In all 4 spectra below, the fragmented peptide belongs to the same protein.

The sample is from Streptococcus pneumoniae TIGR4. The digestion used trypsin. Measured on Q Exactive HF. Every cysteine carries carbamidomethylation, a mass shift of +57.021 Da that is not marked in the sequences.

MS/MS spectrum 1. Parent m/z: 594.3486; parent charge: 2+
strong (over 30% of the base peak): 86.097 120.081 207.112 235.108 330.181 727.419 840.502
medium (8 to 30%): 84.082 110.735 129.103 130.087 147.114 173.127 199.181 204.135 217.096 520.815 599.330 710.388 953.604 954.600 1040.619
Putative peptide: FSLIGRPNVGK, confident
Annotation:
84.082 → imm(K-NH3)
86.097 → imm(L/I)
120.081 → imm(F)
129.103 → y1-H2O
130.087 → y1-NH3
147.114 → y1
204.135 → y2
207.112 → a2
217.096 → b2-H2O
235.108 → b2
330.181 → b3-H2O
520.815 → y10^2+
710.388 → y7-NH3
727.419 → y7
840.502 → y8
953.604 → y9
954.600 → y9 M+1
1040.619 → y10

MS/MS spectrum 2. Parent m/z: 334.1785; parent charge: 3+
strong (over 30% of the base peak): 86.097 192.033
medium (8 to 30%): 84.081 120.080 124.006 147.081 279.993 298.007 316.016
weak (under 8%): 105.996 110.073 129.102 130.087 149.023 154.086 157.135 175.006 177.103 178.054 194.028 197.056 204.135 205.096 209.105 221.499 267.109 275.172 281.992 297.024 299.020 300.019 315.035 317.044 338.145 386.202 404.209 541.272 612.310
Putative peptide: IAGFAHEAGK, confident
Annotation:
84.081 → imm(K-NH3)
86.097 → imm(L/I)
110.073 → imm(H)
120.080 → imm(F)
129.102 → y1-H2O
130.087 → y1-NH3
157.135 → a2
204.135 → y2
275.172 → y3
338.145 → internal-AHE
386.202 → y4-H2O
404.209 → y4
541.272 → y5
612.310 → y6

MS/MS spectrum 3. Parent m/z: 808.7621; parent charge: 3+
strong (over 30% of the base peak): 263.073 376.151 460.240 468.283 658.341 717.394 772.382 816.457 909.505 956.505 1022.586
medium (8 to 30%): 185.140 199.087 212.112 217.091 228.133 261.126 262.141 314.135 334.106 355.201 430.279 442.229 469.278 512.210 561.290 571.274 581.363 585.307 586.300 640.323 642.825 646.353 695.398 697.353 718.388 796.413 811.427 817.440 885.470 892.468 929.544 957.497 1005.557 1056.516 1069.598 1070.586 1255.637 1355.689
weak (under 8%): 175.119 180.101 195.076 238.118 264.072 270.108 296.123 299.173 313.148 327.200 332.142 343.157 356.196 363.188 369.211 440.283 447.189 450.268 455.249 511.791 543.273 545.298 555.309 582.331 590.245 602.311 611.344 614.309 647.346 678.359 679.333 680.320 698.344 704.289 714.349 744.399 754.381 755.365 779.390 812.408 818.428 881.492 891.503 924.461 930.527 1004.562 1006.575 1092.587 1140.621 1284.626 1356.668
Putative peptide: IPSAVLNDVIM(ox)DAIAINPTPTDK, confident
Annotation:
228.133 → internal-LN
261.126 → internal-IM(ox)
262.141 → y2
296.123 → internal-PTD-H2O
299.173 → internal-AIN
313.148 → internal-NPT
314.135 → internal-PTD
327.200 → internal-VLN
334.106 → internal-M(ox)DA
363.188 → y3
369.211 → b4
376.151 → internal-IM(ox)D
442.229 → y4-H2O
447.189 → internal-IM(ox)DA
450.268 → b5-H2O
460.240 → y4
468.283 → b5
543.273 → y5-H2O
561.290 → y5
581.363 → b6
640.323 → y6-H2O
658.341 → y6
695.398 → b7
754.381 → y7-H2O
755.365 → y7-NH3
772.382 → y7
885.470 → y8
891.503 → b9-H2O
892.468 → b9-NH3
909.505 → b9
956.505 → y9
1004.562 → b10-H2O
1005.557 → b10-NH3
1022.586 → b10
1069.598 → y10
1140.621 → y11
1255.637 → y12
1355.689 → b13

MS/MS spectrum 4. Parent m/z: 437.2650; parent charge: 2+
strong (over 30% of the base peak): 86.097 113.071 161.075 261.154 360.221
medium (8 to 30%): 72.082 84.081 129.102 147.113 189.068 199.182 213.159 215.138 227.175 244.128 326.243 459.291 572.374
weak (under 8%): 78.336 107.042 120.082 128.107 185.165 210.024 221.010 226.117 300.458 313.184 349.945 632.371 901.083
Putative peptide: GMIIVVNK, confident
Annotation:
72.082 → imm(V)
84.081 → imm(K-NH3)
86.097 → imm(L/I)
129.102 → y1-H2O
147.113 → y1
161.075 → a2
185.165 → internal-IV-CO
189.068 → b2
199.182 → internal-II-CO
213.159 → internal-IV
227.175 → internal-II
244.128 → y2-NH3
261.154 → y2
313.184 → internal-VVN
326.243 → internal-IIV
360.221 → y3
459.291 → y4
572.374 → y5

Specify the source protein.
GTPase Der (der, P64062).

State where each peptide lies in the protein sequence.
FSLIGRPNVGK (177-187), IAGFAHEAGK (278-287), GMIIVVNK (288-295), IPSAVLNDVIMDAIAINPTPTDK (354-376).

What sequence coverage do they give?
They cover 12% of the protein, 52 of its 436 residues.